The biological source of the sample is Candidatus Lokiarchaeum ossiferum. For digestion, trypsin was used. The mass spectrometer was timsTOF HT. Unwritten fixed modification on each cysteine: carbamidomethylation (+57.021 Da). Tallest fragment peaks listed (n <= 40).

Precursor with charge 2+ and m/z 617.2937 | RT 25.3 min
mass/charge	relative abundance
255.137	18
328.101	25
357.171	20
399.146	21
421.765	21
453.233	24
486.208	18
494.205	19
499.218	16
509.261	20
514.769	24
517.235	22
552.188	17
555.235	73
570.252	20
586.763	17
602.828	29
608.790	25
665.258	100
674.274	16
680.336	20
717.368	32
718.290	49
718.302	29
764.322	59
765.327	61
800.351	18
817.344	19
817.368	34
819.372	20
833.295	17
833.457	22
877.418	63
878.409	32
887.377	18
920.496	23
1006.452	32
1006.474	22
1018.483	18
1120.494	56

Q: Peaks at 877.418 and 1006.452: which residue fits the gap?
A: That is a gap of 129.034, so it matches glutamate (E) (residue mass 129.043).

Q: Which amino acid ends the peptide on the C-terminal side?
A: Lysine (K)

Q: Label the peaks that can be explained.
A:
m/z 665.258: y5
m/z 764.322: y6
m/z 877.418: y7
m/z 1006.452: y8
m/z 1120.494: y9
m/z 357.171: b3
m/z 453.233: b4-NH3
m/z 608.790: p-NH3²⁺

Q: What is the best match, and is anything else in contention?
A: INELVNCDEK 0.99